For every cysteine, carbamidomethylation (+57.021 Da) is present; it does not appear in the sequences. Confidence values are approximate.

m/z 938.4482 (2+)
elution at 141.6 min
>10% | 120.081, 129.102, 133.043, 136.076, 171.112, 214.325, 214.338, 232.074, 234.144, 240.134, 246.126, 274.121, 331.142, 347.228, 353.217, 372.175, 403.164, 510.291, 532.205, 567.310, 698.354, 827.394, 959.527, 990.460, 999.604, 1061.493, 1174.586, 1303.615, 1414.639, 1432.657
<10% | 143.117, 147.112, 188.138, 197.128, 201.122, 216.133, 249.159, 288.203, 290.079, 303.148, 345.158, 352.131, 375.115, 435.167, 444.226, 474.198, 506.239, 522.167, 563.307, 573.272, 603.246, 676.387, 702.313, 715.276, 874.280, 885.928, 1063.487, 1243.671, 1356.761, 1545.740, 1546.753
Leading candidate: VACIEEIAYEMGYISK (50%); or VACLEEIAYEMGYISK (50%)
The sequence fits with Ile and with Leu.
Precursor neutral mass: 1874.882 Da
Labelled peaks (best match): b3 = 331.142; y9 = 1061.493; imm(C(cam)) = 133.043; int(CI-CO) = 246.126; imm(Y) = 136.076; y8 = 990.460; y2 = 234.144; y12 = 1432.657; y10 = 1174.586; y6 = 698.354; y11 = 1303.615; b2 = 171.112; y7 = 827.394; y1-H2O = 129.102; y4 = 510.291; y5 = 567.310; int(AC) = 232.074; int(CI) = 274.121; y3 = 347.228; int(CIEE) = 532.205; int(CIE) = 403.164; int(IEE) = 372.175; y12-H2O = 1414.639; b5 = 573.272; a3 = 303.148; y13 isotope = 1546.753; b6 = 702.313; y13 = 1545.740; y1 = 147.112; a2 = 143.117; int(ACIE) = 474.198; int(ACI) = 345.158; int(MGY) = 352.131; b4 = 444.226; y2-H2O = 216.133; int(IS) = 201.122

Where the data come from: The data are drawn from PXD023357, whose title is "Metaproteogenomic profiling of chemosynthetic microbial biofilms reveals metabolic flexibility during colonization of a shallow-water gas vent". The enzyme used for digestion was trypsin.